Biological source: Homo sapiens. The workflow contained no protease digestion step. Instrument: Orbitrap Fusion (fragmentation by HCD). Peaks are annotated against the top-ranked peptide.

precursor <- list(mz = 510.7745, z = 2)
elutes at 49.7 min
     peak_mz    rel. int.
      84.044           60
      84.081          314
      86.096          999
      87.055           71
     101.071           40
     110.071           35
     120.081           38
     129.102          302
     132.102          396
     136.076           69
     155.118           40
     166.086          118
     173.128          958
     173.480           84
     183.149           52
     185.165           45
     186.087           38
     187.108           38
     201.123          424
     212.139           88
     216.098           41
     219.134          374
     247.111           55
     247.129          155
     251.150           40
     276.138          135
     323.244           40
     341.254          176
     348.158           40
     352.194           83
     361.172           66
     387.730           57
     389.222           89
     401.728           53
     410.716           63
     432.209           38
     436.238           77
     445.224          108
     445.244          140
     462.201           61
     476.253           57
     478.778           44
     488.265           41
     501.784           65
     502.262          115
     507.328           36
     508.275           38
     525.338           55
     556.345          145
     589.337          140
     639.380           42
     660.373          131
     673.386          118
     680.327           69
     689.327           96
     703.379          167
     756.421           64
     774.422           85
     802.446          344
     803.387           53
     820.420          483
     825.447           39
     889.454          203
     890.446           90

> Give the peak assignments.
84.081 [imm(K-NH3)] | 86.096 [imm(L/I)] | 87.055 [imm(N)] | 132.102 [y1] | 173.128 [a2] | 186.087 [internal AN] | 201.123 [b2] | 247.129 [y2] | 276.138 [internal M[+15.9949]K] | 348.158 [b3] | 361.172 [y3] | 389.222 [internal LM[+15.9949]K] | 410.716 [y7^2+] | 432.209 [y4] | 445.224 [b8^2+] | 476.253 [b4] | 478.778 [parent-CH4SO^2+] | 502.262 [parent-NH3^2+] | 525.338 [b5-CH4SO] | 589.337 [b5] | 660.373 [b6] | 673.386 [y6] | 756.421 [y7-CH4SO] | 774.422 [b7] | 820.420 [y7] | 825.447 [b8-CH4SO]

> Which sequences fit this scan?
SLM[+15.9949]KIANDI
Estimated confidence: 99%

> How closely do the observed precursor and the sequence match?
The m/z should be 510.7733 in theory, so the error is +2.3 ppm.

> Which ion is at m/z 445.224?
m/z 445.224: b8^2+, the first 8 residues (SLMKIAND), charge 2+.